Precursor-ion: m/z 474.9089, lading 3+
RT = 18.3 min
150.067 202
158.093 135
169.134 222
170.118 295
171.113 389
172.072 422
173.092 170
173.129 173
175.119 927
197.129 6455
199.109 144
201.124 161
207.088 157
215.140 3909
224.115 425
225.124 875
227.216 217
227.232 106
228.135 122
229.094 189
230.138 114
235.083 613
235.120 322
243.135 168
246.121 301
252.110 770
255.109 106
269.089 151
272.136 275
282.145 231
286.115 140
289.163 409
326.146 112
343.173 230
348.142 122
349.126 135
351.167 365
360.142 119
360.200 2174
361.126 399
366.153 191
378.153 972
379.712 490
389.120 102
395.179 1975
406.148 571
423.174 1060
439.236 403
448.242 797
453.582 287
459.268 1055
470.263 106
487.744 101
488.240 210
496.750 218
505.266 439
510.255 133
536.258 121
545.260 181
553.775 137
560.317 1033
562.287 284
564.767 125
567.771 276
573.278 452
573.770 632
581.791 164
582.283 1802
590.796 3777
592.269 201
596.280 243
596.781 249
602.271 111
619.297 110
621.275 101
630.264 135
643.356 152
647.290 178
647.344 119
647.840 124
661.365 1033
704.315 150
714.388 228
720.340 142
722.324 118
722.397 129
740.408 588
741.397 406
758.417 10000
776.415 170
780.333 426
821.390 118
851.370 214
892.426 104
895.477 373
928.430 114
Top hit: EIGNNHPTTVANR
Match probability: 0.99
Elemental formula: C58H95N21O21
Precursor mass error: +2.6 ppm
Bonds covered: 12 of 12
Order taken from the database: none
Fragment ions:
158.093 y1-17
171.113 internal-IG
172.072 internal-GN
173.129 internal-TV-28
175.119 y1
199.109 internal-PT
201.124 internal-TV
215.140 a2
224.115 internal-NH-28
225.124 b2-18
229.094 internal-NN
230.138 y4^2+
235.120 internal-HP
243.135 b2
252.110 internal-NH
272.136 y2-17
282.145 b3-18
286.115 internal-GNN
289.163 y2
343.173 y3-17
360.200 y3
366.153 internal-NNH
379.712 y7^2+
423.174 internal-GNNH
439.236 y8-18^2+
448.242 y8^2+
459.268 y4
470.263 internal-PTTVA
496.750 y9-17^2+
505.266 y9^2+
553.775 y10-17^2+
560.317 y5
562.287 y10^2+
581.791 y11-18^2+
582.283 y11-17^2+
590.796 y11^2+
643.356 y6-18
647.290 b6-18
647.344 y12^2+
647.840 y12^2+ iso1
661.365 y6
740.408 y7-18
741.397 y7-17
758.417 y7
895.477 y8

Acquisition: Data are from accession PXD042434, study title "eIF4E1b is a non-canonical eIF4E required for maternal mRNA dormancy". The sample was prepared from Danio rerio. The protease used was trypsin. Fragmentation = HCD.